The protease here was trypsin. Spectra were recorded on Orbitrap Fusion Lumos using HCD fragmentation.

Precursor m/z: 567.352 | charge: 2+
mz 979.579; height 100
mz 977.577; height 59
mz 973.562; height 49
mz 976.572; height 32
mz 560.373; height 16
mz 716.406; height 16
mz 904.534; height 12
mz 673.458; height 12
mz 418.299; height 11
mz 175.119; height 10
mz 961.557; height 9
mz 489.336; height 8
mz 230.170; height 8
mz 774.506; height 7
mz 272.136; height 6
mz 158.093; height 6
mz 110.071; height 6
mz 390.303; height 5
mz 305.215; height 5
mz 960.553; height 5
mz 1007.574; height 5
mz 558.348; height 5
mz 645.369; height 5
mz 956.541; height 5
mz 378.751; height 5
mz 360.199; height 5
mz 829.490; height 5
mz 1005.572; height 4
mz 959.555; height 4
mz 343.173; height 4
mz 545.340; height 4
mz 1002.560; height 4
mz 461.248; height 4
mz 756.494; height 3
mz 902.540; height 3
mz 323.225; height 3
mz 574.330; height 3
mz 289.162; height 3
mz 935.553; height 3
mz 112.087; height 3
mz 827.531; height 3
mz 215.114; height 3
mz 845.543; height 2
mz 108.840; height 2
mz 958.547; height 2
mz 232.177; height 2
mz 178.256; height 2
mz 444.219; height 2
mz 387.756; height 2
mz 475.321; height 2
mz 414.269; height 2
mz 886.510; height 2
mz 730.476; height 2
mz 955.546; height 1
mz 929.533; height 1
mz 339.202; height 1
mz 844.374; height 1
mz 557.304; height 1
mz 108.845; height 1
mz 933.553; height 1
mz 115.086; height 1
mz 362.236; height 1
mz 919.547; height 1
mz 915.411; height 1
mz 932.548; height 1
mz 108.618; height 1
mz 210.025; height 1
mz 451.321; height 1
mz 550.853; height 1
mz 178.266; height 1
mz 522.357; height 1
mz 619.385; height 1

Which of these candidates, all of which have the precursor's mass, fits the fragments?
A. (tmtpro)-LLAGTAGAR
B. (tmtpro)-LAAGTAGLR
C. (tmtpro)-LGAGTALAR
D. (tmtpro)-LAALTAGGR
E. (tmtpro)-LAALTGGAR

Answer: D
The b and y ions that match come to 3 for A, 7 for B, 4 for C, 13 for D and 11 for E.

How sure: very strong, 99%
Assignments: b3 at 560.373, y8 at 716.406, b4 at 673.458, b1 at 418.299, y1 at 175.119, b2 at 489.336, b5 at 774.506, y3-NH3 at 272.136, y1-NH3 at 158.093, a1 at 390.303, intact tag at 305.215, parent-H2O²⁺ at 558.348, y7 at 645.369, y4 at 360.199, y4-NH3 at 343.173, y5 at 461.248, b5-H2O at 756.494, y6 at 574.330, y3 at 289.162, immonium R-NH3 at 112.087, b6-H2O at 827.531, y2-NH3 at 215.114, b6 at 845.543, y5-NH3 at 444.219, y6-NH3 at 557.304